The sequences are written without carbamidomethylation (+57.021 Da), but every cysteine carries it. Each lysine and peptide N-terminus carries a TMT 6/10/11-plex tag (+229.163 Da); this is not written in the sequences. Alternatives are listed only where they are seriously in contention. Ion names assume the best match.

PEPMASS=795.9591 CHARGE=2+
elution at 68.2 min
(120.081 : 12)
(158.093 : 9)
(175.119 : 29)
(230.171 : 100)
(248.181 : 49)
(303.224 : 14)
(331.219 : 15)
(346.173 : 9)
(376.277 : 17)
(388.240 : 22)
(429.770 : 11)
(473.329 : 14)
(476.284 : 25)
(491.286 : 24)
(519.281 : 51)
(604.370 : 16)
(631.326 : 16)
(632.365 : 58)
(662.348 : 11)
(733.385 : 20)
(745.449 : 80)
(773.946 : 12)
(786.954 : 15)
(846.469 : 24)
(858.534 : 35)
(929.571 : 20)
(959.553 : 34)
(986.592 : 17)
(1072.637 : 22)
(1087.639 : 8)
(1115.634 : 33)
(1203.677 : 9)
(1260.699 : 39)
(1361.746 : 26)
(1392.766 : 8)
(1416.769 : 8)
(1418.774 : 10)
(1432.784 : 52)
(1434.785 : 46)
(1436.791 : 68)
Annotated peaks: y1-NH3 158.093; y1 175.119; whole tag 230.171; a1 303.224; b1 331.219; y3-NH3 346.173; b2 388.240; y4 476.284; a3 491.286; b3 519.281; a4 604.370; b4 632.365; y6 662.348; y7 733.385; b5 745.449; p-H2O++ 786.954; y8 846.469; b6 858.534; b7 929.571; y9 959.553; b8 986.592; y10 1072.637; a9 1087.639; b9 1115.634; y11 1203.677; y12 1260.699
Suggested sequence: TGMILLAGEITSR (prob. 0.99)
Error: +1.4 ppm | Matched intensity: 68% | Backbone bonds with an ion: 10 of 12 | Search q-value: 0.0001 | Neutral mass: 1589.904 Da | Stretches of unproven order: I10-S12

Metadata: Derived from Cricetulus griseus. Conditions of this sample: tmt channels: CHO-K1-IgG cells, CHL-YN-IgG cells, lung tissue (triplicates); fraction: 24. Digestion enzyme: trypsin. Instrument: Orbitrap Fusion Lumos (fragmentation by HCD).